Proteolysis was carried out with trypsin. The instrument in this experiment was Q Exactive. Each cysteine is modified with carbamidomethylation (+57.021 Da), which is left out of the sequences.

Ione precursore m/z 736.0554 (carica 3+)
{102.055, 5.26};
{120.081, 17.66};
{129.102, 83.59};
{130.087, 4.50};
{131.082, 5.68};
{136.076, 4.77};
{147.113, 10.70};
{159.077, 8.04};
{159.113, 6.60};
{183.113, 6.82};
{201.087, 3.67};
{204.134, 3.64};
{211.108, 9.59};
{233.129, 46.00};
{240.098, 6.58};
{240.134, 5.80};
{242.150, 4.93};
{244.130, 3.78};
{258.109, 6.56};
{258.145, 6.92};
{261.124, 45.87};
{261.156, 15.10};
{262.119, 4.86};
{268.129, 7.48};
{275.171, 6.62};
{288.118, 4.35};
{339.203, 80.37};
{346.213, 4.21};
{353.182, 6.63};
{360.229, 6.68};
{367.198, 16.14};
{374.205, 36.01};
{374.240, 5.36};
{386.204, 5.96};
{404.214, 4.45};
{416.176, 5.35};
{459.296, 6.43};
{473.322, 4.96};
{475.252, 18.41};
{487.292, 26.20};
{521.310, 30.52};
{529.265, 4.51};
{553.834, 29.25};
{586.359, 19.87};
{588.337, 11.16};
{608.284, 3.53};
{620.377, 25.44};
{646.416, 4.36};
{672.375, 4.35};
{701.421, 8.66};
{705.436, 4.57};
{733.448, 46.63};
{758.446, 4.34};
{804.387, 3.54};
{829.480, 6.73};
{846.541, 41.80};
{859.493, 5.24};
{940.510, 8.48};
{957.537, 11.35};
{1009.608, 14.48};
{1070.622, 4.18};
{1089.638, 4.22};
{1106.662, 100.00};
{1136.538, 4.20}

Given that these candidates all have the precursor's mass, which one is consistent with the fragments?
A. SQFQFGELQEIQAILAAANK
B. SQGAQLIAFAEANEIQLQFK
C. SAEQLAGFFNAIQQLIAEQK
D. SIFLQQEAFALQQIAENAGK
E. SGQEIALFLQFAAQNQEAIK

Candidate C: SAEQLAGFFNAIQQLIAEQK.

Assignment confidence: 99%
Ion assignments:
- 102.055: imm. E
- 120.081: imm. F
- 129.102: y1-H2O
- 130.087: y1-NH3
- 131.082: a2
- 147.113: y1
- 159.077: b2
- 258.145: y2-NH3
- 275.171: y2
- 288.118: b3
- 386.204: y3-H2O
- 404.214: y3
- 416.176: b4
- 475.252: y4
- 529.265: b5
- 588.337: y5
- 701.421: y6
- 804.387: b8
- 829.480: y7
- 940.510: y8-NH3
- 957.537: y8
- 1070.622: y9
- 1136.538: b11